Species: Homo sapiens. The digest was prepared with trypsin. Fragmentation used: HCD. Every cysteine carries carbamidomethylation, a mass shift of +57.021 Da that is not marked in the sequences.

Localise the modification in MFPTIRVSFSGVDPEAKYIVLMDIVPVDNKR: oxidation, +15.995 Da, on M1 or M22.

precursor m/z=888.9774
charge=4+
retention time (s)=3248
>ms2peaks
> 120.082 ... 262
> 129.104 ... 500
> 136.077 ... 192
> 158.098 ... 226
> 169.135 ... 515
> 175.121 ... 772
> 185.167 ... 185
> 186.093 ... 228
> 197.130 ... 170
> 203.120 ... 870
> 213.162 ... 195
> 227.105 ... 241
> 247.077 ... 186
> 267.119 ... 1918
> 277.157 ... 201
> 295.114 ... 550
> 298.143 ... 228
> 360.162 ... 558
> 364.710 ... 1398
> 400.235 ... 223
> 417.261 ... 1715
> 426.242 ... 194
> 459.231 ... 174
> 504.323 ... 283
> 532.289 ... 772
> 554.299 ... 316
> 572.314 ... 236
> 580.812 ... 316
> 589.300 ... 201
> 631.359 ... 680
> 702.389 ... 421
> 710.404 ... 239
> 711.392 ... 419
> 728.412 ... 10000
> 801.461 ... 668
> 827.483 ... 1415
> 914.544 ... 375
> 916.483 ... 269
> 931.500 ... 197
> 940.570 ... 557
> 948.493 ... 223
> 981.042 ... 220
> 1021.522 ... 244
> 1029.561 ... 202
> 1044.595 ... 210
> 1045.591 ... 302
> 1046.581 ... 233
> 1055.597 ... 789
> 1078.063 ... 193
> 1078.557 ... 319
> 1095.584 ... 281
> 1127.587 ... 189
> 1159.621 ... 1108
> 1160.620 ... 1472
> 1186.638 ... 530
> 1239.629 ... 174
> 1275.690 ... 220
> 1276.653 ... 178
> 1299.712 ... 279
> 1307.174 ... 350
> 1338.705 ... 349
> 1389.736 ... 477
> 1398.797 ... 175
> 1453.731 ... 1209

The modification must be on M1, not on M22, to fit b2 at 295.114, y10 at 1186.638 and b13 at 1453.731. M(ox)FPTIRVSFSGVDPEAKYIVLMDIVPVDNKR, modified at M1.

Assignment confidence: confident, 99%
Peaks accounted for:
- y1 +R, 175.121
- y3 +NK, 417.261
- y4 +D, 532.289
- y5 +V, 631.359
- y6 +P, 728.412
- y6²⁺, 364.710
- y7 +V, 827.483
- y8 +I, 940.570
- y9 +D, 1055.597
- y10 +M, 1186.638
- y11 +L, 1299.712
- y12 +V, 1398.797
- b2 +M(ox)F, 295.114
- b9, 1095.584
- b11 +SG, 1239.629
- b12 +V, 1338.705
- b13 +D, 1453.731
- b18²⁺, 1021.522
- b19²⁺ +I, 1078.063
- b20²⁺ +V, 1127.587
- b23²⁺ +LMD, 1307.174
- y3-NH3, 400.235
- y6-H2O, 710.404
- y6-NH3, 711.392
- b9-NH3, 1078.557
- b13-CH4SO, 1389.736
- a2, 267.119
- internal VP-CO, 169.135
- internal IV-CO, 185.167
- internal VP, 197.130
- internal IV, 213.162
- internal PE, 227.105
- internal MD, 247.077
- internal YI, 277.157
- internal PEA, 298.143
- internal LMD, 360.162
- internal PEAK, 426.242
- internal VLMD, 459.231
- internal KYIV, 504.323
- internal PVDNK, 554.299
- internal PEAKY, 589.300
- internal PEAKYI, 702.389
- imm(F), 120.082
- imm(Y), 136.077